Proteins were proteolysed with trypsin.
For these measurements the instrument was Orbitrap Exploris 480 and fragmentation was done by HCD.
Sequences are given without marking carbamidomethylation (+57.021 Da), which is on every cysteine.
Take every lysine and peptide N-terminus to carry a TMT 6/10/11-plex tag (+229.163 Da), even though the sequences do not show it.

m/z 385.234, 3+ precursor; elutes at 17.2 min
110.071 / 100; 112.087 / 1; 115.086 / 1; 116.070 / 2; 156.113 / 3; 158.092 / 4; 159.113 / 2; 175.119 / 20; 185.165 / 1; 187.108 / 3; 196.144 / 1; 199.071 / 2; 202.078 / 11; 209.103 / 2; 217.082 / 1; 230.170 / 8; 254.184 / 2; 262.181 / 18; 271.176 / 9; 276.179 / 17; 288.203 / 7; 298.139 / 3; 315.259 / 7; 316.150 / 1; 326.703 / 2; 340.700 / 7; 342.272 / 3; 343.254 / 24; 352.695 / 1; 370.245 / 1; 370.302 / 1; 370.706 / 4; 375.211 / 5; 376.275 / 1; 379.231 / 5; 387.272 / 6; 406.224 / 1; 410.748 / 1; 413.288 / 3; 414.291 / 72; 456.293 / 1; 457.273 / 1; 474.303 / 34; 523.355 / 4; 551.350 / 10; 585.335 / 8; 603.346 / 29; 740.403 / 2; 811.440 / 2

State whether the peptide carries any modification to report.
The answer is no.

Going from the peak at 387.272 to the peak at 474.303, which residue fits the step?
Observed difference: 87.031. Matching residue: serine (S). Residue mass: 87.032.

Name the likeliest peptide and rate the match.
IAHESVLR
Assignment confidence: very high
Alternatives: nothing close

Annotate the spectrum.
110.071 [Imm-H], 112.087 [Imm-R-NH3], 158.092 [y1-NH3], 159.113 [int. SV-CO], 175.119 [y1], 187.108 [int. SV], 199.071 [int. ES-H2O], 209.103 [int. AH], 217.082 [int. ES], 230.170 [tag ion], 271.176 [y2-NH3], 276.179 [b3^2+], 288.203 [y2], 298.139 [int. ESV-H2O], 315.259 [a1], 316.150 [int. ESV], 340.700 [b4^2+], 343.254 [b1], 370.245 [y3-NH3], 370.706 [y6^2+], 375.211 [b5-H2O^2+], 379.231 [p-H2O^3+], 387.272 [y3], 406.224 [y7^2+], 414.291 [b2], 456.293 [y4-H2O], 457.273 [y4-NH3], 474.303 [y4], 523.355 [a3], 551.350 [b3], 585.335 [y5-H2O], 603.346 [y5], 740.403 [y6], 811.440 [y7]

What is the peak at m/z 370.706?
The identity of the m/z 370.706 peak is y6^2+: the last 6 residues (HESVLR), charge 2+.

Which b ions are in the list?
b1, b2, b3 and b4.

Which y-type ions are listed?
y1, y2, y3, y4, y5, y6 and y7.